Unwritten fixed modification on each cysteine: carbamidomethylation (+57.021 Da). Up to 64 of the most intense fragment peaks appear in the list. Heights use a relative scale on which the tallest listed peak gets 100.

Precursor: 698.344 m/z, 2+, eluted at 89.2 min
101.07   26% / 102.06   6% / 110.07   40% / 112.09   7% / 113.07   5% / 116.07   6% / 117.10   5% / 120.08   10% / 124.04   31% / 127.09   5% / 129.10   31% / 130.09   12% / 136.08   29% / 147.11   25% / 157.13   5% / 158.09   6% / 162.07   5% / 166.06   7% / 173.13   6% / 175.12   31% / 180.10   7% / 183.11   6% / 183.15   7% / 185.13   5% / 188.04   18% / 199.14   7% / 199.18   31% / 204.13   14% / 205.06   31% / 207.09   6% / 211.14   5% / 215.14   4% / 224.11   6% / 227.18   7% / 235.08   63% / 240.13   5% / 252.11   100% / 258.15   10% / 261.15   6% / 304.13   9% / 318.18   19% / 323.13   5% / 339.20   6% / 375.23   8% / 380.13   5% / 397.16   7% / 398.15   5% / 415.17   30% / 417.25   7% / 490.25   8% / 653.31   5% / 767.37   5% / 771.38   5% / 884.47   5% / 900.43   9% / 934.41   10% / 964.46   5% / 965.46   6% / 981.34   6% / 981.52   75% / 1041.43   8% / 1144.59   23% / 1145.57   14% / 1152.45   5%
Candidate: NHYPIQAYYAR
Confidence: very high, 99%
Also possible: n/a
Modifications: none
Monoisotopic mass: 1394.6731 Da
Bond coverage: 5 of 10
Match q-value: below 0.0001
Measured neutral mass: 1394.673 Da
Order taken from the database: N1-H2, Q6-A10
Annotation:
101.07   26% immonium Q / 102.06   6% none / 110.07   40% immonium H / 112.09   7% immonium R-17 / 113.07   5% none / 116.07   6% none / 117.10   5% none / 120.08   10% none / 124.04   31% none / 127.09   5% none / 129.10   31% none / 130.09   12% none / 136.08   29% immonium Y / 147.11   25% none / 157.13   5% none / 158.09   6% y1-17 / 162.07   5% none / 166.06   7% none / 173.13   6% none / 175.12   31% y1 / 180.10   7% none / 183.11   6% none / 183.15   7% int. PI-28 / 185.13   5% none / 188.04   18% none / 199.14   7% none / 199.18   31% none / 204.13   14% none / 205.06   31% none / 207.09   6% none / 211.14   5% int. PI / 215.14   4% none / 224.11   6% a2 / 227.18   7% none / 235.08   63% b2-17 / 240.13   5% none / 252.11   100% b2 / 258.15   10% none / 261.15   6% none / 304.13   9% none / 318.18   19% none / 323.13   5% none / 339.20   6% int. PIQ / 375.23   8% none / 380.13   5% none / 397.16   7% b3-18 / 398.15   5% b3-17 / 415.17   30% b3 / 417.25   7% none / 490.25   8% none / 653.31   5% none / 767.37   5% none / 771.38   5% y6 / 884.47   5% y7 / 900.43   9% none / 934.41   10% none / 964.46   5% none / 965.46   6% none / 981.34   6% none / 981.52   75% y8 / 1041.43   8% none / 1144.59   23% y9 / 1145.57   14% none / 1152.45   5% none
Apparently also in the isolation window: GM[Oxidation]VQGM[Oxidation]DDIVGGGK [z=2] - 147.11 y1; 204.13 y2; 205.06 b2; 261.15 y3; 304.13 b3; 318.18 y4; 417.25 y5

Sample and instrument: Taxonomy: Bordetella bronchiseptica. Digested with trypsin. Analysis was carried out on Q Exactive.